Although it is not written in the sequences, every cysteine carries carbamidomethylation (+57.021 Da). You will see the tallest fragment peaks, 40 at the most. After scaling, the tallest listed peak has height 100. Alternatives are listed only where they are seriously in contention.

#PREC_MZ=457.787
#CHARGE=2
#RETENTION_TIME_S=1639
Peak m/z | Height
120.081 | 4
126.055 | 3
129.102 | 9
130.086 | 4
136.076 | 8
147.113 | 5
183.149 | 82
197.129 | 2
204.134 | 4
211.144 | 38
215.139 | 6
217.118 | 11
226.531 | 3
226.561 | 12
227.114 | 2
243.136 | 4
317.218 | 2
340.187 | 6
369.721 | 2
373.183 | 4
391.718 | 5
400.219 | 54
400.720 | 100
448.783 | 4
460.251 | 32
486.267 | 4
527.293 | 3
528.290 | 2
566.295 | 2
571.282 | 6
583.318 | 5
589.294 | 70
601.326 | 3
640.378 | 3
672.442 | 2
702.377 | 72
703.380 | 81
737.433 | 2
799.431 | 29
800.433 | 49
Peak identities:
147.113: y1 +K
204.134: y2 +G
317.218: y3 +L
672.442: y6 +NKI
243.136: b2 +EL
129.102: y1-H2O
130.086: y1-NH3
215.139: a2
448.783: parent-H2O²⁺
Potential peptides:
  ELNKILGK | 0.90
Calculated mass: 913.5597 Da | Matched intensity: 6% | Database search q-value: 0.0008 | Protein match: Carbohydrate ABC transporter substrate-binding protein, CUT1 family (Ferpe_0504, H9UAU9) | Location: 409-416 | Species: Fervidobacterium pennivorans | Stretches of unproven order: E1-L2, N3-I5

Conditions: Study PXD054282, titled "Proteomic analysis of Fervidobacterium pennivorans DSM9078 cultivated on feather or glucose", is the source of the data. Sample origin: Fervidobacterium pennivorans DSM 9078. The sample: strain: DSM 9078; genome: CP003260. The protease used was trypsin. Source instrument: Orbitrap Exploris 480.